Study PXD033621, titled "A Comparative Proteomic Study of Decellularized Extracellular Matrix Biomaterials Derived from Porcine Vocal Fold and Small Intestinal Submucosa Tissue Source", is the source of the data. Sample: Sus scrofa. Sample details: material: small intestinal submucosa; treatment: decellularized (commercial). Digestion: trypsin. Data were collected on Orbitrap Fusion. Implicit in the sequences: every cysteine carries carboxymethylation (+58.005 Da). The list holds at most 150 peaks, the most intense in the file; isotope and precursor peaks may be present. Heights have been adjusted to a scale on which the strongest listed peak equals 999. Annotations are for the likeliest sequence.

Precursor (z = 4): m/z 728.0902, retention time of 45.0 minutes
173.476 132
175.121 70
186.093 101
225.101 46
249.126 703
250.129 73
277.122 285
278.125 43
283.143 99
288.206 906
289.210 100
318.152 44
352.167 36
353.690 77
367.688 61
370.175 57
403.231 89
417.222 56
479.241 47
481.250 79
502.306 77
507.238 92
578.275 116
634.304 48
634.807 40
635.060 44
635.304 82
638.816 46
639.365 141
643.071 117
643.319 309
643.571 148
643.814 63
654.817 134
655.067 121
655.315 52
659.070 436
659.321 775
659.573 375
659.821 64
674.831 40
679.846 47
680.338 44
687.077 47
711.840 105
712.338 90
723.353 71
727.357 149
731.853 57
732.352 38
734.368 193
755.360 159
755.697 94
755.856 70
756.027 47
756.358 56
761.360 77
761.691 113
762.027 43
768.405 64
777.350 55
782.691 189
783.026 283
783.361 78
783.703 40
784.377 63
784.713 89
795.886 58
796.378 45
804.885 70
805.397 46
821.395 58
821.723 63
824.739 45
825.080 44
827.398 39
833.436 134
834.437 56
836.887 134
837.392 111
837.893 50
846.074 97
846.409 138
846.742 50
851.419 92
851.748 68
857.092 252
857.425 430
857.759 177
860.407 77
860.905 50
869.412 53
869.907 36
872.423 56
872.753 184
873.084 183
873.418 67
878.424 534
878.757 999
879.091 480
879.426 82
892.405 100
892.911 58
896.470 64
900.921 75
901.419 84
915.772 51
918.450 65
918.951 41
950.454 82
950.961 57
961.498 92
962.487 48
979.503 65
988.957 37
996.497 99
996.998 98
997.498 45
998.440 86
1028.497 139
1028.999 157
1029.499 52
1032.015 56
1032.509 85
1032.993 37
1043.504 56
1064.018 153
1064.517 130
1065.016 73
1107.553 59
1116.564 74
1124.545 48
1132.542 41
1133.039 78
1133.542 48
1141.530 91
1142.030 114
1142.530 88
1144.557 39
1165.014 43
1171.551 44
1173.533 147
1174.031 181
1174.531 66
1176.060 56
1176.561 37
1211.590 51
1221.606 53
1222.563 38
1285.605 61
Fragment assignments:
175.121,y1
249.126,a2
250.129,a2 M+1
277.122,b2
278.125,b2 M+1
283.143,int PGQ
288.206,y2
289.210,y2 M+1
352.167,int HVD
370.175,int PGQS
403.231,y3
502.306,y4
507.238,int PGQSH
578.275,int PGQSHA
634.304,y10-H2O^2
634.807,y22^4
635.060,y22^4 M+1
639.365,y5
659.070,y23^4
659.321,y23^4 M+1
659.573,y23^4 M+2
659.821,y23^4 M+3
711.840,y11^2
712.338,y11^2 M+1
723.353,y12-CH4SO^2
755.360,y12^2
755.856,y12^2 M+1
756.358,y12^2 M+2
768.405,y6
784.377,y20^3
784.713,y20^3 M+1
804.885,y13-CH4SO^2
836.887,y13^2
837.392,y13^2 M+1
837.893,y13^2 M+2
846.074,y22^3
846.409,y22^3 M+1
846.742,y22^3 M+2
878.424,y23^3
878.757,y23^3 M+1
879.091,y23^3 M+2
879.426,y23^3 M+3
892.405,y14-NH3^2
892.911,y14-NH3^2 M+1
896.470,y7
900.921,y14^2
901.419,y14^2 M+1
918.450,y15-CH4SO^2
918.951,y15-CH4SO^2 M+1
950.454,y15^2
950.961,y15^2 M+1
979.503,y8-CH4SO
996.497,y17-CH4SO^2
996.998,y17-CH4SO^2 M+1
997.498,y17-CH4SO^2 M+2
1028.497,y17^2
1028.999,y17^2 M+1
1029.499,y17^2 M+2
1032.015,y18-CH4SO^2
1032.509,y18-CH4SO^2 M+1
1043.504,y8
1064.018,y18^2
1064.517,y18^2 M+1
1065.016,y18^2 M+2
1132.542,y19^2
1133.039,y19^2 M+1
1133.542,y19^2 M+2
1176.060,y20^2
1176.561,y20^2 M+1
1221.606,y10-CH4SO
1285.605,y10
Proposed peptides:
#1 FEPGQSHAGVVQYSHNQM(ox)QEHVDLR: 99%
Chemical formula: C124H185N39O41S
Bond coverage: 20 of 24
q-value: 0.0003